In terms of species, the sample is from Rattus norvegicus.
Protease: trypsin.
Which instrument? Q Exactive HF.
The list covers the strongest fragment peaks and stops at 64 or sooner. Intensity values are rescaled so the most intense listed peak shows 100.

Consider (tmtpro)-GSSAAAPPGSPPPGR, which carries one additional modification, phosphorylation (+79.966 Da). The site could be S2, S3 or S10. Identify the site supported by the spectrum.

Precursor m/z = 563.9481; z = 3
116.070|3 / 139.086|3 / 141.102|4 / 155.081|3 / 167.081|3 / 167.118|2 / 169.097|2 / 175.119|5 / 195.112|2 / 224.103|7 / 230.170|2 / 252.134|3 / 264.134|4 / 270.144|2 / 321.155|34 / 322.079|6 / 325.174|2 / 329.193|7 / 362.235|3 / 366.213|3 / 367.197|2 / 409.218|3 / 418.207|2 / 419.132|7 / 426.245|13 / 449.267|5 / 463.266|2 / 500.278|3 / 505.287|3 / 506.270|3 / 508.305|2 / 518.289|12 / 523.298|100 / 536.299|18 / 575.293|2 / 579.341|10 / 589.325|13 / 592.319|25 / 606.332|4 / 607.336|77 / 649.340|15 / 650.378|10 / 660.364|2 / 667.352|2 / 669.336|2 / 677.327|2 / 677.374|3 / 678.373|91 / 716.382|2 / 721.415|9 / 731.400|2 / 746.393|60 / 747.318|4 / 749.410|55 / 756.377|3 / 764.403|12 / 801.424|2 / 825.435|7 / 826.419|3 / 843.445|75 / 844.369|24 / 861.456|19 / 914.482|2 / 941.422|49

The modified site is S10, giving (tmtpro)-GSSAAAPPGS(ph)PPPGR. Evidence: b4 at 607.336, b5 at 678.373 and b6 at 749.410. Fits S10. Does not fit S3. The ions b4 at 607.336, b5 at 678.373 and b6 at 749.410 fit S10 and not S2.

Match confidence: firm
Marked peaks: y1 +R 175.119 | y3 +PG 329.193 | y4 +P 426.245 | y5 +P 523.298 | y7 +GS(ph) 747.318 | y8 +P 844.369 | y9 +P 941.422 | b1 +(tmtpro)-G 362.235 | b2 +S 449.267 | b3 +S 536.299 | b4 +A 607.336 | b5 +A 678.373 | b6 +A 749.410 | y4-NH3 409.218 | y5-NH3 506.270 | y6-H3PO4 592.319 | y7-H3PO4 649.340 | y7-H3PO4(2+) 325.174 | y8-H3PO4 746.393 | y9-H3PO4 843.445 | y10-H3PO4 914.482 | b3-H2O 518.289 | b4-H2O 589.325 | b5-H2O 660.364 | b6-H2O 731.400 | a3 508.305 | a4 579.341 | a5 650.378 | a6 721.415 | int AP-CO 141.102 | int PG 155.081 | int PP-CO 167.118 | int AP 169.097 | int PP 195.112 | int PPG 252.134 | int PGS(ph) 322.079 | int PPGS(ph) 419.132